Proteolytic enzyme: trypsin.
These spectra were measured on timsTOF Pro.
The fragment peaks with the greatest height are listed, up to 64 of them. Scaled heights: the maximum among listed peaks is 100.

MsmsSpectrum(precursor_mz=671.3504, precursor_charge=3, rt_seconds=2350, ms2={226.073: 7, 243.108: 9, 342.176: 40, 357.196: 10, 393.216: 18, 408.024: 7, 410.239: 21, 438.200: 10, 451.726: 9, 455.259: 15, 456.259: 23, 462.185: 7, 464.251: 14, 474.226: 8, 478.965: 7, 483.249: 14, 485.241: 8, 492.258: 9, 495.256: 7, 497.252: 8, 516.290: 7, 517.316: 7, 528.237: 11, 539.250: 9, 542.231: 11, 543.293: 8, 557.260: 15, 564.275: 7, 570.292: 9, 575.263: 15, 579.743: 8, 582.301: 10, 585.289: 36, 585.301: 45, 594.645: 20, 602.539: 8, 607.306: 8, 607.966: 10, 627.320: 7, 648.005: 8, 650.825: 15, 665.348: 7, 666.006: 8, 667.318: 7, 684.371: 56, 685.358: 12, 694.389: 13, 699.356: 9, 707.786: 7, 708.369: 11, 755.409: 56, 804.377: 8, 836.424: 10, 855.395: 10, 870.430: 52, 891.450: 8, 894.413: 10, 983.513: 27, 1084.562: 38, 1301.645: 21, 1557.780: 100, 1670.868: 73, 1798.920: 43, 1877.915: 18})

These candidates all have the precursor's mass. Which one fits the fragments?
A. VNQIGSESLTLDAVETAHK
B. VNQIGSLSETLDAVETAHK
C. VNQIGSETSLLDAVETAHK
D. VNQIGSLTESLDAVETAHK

Selected: B, VNQIGSLSETLDAVETAHK. Counting the matched b and y ions gives 13 for A, 15 for B, 12 for C and 13 for D.

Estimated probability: 99%
Matched peaks:
int. NQ 243.108
b3 342.176
b4 455.259
y4 456.259
y9-H2O^2+ 483.249
y9^2+ 492.258
b5-NH3 495.256
y5 585.301
y11^2+ 607.306
y12^2+ 650.825
parent-H2O^3+ 665.348
y6 684.371
b7-H2O 694.389
y7 755.409
y8 870.430
y17-NH3^2+ 891.450
y9 983.513
y10 1084.562
y15 1557.780
y16 1670.868
y17 1798.920